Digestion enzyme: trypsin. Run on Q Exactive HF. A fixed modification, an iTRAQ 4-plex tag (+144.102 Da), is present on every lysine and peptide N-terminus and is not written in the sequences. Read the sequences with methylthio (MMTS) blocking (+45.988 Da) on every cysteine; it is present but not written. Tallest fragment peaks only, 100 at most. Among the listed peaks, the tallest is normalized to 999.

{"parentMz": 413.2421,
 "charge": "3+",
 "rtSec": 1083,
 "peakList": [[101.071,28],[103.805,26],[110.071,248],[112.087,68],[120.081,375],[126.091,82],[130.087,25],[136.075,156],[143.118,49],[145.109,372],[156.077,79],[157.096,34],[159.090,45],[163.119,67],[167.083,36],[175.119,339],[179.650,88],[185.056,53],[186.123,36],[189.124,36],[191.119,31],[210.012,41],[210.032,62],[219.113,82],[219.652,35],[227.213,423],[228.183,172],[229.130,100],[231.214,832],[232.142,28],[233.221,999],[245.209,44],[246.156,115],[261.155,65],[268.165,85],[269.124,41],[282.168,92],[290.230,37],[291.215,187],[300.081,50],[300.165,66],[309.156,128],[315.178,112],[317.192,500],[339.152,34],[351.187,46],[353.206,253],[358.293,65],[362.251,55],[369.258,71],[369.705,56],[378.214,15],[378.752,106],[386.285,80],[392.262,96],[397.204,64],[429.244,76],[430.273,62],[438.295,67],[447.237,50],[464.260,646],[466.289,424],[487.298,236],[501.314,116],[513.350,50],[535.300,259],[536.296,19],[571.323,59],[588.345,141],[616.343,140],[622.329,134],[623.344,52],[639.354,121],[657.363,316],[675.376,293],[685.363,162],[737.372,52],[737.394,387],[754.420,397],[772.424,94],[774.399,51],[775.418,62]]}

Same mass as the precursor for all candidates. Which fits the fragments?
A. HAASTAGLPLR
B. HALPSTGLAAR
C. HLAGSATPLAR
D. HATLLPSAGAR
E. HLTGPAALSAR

HALPSTGLAAR, listed as B. The matched b and y ions number 3 for A, 11 for B, 5 for C, 4 for D and 4 for E.

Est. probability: 0.99
Peak labels: {"317.192": "y3", "466.289": "b3", "754.420": "y8-H2O", "145.109": "cleaved tag", "175.119": "y1", "657.363": "y7-H2O", "675.376": "y7", "353.206": "b2", "110.071": "immonium H", "487.298": "y5", "588.345": "y6", "246.156": "y2", "229.130": "y2-NH3", "772.424": "y8", "282.168": "b1", "112.087": "immonium R-NH3", "438.295": "a3", "300.165": "y3-NH3", "430.273": "y4", "571.323": "y6-NH3"}